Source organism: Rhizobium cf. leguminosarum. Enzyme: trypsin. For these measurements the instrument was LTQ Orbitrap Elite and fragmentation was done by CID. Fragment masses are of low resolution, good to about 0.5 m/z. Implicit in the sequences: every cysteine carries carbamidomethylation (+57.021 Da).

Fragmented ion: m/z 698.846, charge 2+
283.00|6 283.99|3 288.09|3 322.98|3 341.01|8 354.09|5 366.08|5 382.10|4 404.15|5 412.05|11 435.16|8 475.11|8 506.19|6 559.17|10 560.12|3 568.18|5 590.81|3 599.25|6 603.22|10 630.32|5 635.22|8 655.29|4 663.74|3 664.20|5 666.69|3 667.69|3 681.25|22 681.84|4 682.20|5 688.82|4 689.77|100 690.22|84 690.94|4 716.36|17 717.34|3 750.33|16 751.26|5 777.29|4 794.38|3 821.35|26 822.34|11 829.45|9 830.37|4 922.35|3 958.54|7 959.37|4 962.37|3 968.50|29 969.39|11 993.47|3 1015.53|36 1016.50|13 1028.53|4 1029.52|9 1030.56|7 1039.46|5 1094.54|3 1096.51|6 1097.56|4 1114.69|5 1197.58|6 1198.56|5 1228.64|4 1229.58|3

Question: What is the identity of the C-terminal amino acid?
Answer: It is arginine (R).

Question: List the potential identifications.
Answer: QATGAFADEAFIR (99%)

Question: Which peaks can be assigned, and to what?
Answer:
ion	m/z
b3-H2O	283.00
y2	288.09
b4-NH3	341.01
b5-NH3	412.05
y3	435.16
y4	506.19
b6-NH3	559.17
b6-NH3+i	560.12
y11^2	599.25
b7-NH3	630.32
y5	635.22
prec-H2O^2	689.77
y6	750.33
y6+i	751.26
y7	821.35
y7+i	822.34
b10	962.37
y8	968.50
y8+i	969.39
y9	1039.46
y10	1096.51
y10+i	1097.56
y11	1197.58
y11+i	1198.56

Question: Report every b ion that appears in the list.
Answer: b10.

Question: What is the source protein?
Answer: Aldo/keto reductase (BMW22_12975, A0A1L3ZGM0, Rhizobium leguminosarum), residues 108 to 120 (not unique: other genes encoding it, 15).

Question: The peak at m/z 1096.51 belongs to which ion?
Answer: That's y10 at m/z 1096.51, in other words the last 10 residues (GAFADEAFIR), charge 1+.

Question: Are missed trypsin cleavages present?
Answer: The peptide contains none.